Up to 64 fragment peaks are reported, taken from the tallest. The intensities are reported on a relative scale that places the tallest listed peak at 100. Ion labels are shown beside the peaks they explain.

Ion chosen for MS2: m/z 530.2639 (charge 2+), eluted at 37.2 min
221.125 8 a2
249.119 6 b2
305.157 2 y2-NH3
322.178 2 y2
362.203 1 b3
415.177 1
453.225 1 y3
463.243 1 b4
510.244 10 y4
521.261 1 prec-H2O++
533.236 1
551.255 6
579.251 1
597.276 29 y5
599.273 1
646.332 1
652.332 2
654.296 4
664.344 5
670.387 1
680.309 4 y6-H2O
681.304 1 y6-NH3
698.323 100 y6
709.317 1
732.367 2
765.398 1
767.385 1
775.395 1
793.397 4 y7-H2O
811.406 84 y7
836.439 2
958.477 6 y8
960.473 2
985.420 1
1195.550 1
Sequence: TFITSGMRF
Estimated confidence: confident, 99%
PTMs: none
Molecular formula: C48H74N12O13S
Precursor error: -8.2 ppm
Explained intensity: 88%

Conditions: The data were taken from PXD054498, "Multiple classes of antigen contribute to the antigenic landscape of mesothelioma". The sample is from Homo sapiens. Conditions of this sample: material: pleural effusion cells; clinical group: epithelioid malignant pleural mesothelioma; extract: HLA class I peptides (W6/32 immunoprecipitation). No protease digestion was performed before the peptides were measured. Measurements were performed with Bruker Daltonics timsTOF series as the instrument.